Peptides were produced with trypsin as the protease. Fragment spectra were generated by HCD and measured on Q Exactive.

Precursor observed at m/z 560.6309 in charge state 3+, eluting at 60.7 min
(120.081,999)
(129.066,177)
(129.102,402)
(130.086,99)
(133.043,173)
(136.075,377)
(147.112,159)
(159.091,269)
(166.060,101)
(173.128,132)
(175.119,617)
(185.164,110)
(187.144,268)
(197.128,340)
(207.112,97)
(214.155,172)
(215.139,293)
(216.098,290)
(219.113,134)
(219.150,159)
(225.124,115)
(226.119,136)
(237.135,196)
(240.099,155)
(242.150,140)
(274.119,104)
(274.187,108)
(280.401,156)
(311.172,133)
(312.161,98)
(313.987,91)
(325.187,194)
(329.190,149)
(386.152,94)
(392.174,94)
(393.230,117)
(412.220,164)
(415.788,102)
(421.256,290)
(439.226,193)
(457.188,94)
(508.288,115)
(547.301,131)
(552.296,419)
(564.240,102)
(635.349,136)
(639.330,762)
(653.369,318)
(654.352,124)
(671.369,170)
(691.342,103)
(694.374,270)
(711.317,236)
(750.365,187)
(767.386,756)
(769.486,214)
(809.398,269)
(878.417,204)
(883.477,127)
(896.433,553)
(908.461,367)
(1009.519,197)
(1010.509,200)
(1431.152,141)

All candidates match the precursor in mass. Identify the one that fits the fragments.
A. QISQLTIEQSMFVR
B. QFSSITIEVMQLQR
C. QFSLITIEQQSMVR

A: QISQLTIEQSMFVR.

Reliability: 0.99
Explained peaks: F immonium 120.081; y5 639.330; y6 767.386; y1 175.119; y7 896.433; y4 552.296; int(LT-H2O) 197.128; b6-H2O 653.369; int(LT) 215.139; y3 421.256; int(SQ) 216.098; int(LT-CO) 187.144; y7-H2O 878.417; y8 1009.519; b4-H2O 439.226; y6-NH3 750.365; a2 214.155; b6 671.369; b2 242.150; b3-H2O 311.172; b6-NH3 654.352; b2-NH3 225.124; y2 274.187